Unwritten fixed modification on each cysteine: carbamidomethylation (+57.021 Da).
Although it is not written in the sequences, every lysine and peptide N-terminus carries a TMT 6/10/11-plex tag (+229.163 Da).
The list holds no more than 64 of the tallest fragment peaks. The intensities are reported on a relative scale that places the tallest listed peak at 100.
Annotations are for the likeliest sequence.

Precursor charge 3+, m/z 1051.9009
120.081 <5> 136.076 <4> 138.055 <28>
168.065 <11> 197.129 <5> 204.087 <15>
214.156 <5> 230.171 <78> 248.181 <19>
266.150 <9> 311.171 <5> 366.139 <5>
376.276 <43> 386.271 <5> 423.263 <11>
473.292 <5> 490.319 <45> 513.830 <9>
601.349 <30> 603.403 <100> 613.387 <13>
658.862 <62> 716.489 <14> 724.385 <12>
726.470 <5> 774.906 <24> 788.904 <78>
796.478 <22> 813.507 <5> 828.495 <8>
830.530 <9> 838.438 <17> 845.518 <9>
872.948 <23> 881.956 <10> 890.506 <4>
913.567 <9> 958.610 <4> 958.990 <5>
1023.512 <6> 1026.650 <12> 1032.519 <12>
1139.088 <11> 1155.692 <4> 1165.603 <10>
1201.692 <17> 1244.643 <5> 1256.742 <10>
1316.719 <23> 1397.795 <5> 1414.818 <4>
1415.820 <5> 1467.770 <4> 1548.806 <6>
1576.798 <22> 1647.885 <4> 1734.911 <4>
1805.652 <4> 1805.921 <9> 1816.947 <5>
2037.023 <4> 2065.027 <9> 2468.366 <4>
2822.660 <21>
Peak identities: 376.276: y1 +K; 490.319: y2 +N; 603.403: y3 +L; 716.489: y4 +I; 830.530: y5 +N; 386.271: b1 +R; 845.518: b5; 423.263: b5^2; 958.610: b6 +L; 1201.692: b9 +AGD; 601.349: b9^2; 1316.719: b10 +D; 658.862: b10^2; 724.385: b11^2 +M; 1576.798: b12 +E; 788.904: b12^2; 838.438: b13^2 +V; 881.956: b14^2 +S; 1032.519: b17^2 +ATE; 473.292: y2-NH3; 813.507: y5-NH3; 913.567: y6-CH4SO; 1026.650: y7-CH4SO; 1155.692: y8-CH4SO; 1256.742: y9-CH4SO; 1414.818: y11-CH4SO; 828.495: b5-NH3; 872.948: b14-H2O^2; 958.990: b16-H2O^2; 1023.512: b17-H2O^2; 1548.806: a12; 120.081: F immonium; 230.171: intact tag; 1415.820: y11-CH4SO isotope
Proposed sequence: RLFAQLAGDDMEVSATELM[Oxidation]NILNK
Confidence in the match: fairly high
Calculated monoisotopic mass: 3152.6616 Da | Source protein: Calpain small subunit 1 (CAPNS1, P04632)

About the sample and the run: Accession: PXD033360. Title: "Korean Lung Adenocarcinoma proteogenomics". The sample under study is from Homo sapiens. Recorded for this sample: material: lung tissue; clinical group: never-smoker lung adenocarcinoma without EGFR or ALK alteration; extract: tryptic peptides, high-pH reversed-phase fraction, global proteome; fraction: 18. Digested with trypsin. The measurements used Q Exactive as the mass spectrometer and HCD for fragmentation.